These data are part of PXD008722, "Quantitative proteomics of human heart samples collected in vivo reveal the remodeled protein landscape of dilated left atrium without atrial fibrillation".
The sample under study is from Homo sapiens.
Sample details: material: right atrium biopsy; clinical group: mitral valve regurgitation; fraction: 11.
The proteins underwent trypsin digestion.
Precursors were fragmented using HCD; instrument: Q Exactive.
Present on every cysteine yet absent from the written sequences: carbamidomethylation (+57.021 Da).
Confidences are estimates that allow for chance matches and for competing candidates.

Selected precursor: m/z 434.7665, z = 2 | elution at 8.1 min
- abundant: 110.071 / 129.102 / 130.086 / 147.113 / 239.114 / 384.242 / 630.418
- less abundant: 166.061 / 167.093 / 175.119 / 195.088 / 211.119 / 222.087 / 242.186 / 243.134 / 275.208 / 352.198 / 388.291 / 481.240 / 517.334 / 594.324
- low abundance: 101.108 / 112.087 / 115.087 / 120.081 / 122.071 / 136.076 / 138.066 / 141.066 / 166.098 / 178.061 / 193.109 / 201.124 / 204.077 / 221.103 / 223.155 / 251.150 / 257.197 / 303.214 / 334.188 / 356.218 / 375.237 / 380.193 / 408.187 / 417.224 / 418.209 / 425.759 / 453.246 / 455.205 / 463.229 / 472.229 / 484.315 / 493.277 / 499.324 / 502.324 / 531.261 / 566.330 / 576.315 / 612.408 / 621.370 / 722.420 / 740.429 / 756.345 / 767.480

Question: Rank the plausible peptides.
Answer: THLELKK
Reliability: secure, 99%
Runners-up: none

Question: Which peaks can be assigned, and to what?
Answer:
129.102  y1-H2O
239.114  b2
630.418  y5
147.113  y1
384.242  y6(2+)
130.086  y1-NH3
110.071  H immonium
481.240  b4
352.198  b3
242.186  internal LK
243.134  internal LE
388.291  y3
594.324  b5
275.208  y2
517.334  y4
211.119  a2
221.103  b2-H2O
251.150  internal HL
375.237  y6-H2O(2+)
425.759  precursor-H2O(2+)
356.218  internal LEL
493.277  internal HLEL
499.324  y4-H2O
380.193  internal HLE
257.197  y2-H2O
463.229  b4-H2O
334.188  b3-H2O
612.408  y5-H2O
566.330  a5
453.246  a4
722.420  b6
576.315  b5-H2O
101.108  K immonium
484.315  internal LELK
223.155  internal HL-CO
767.480  y6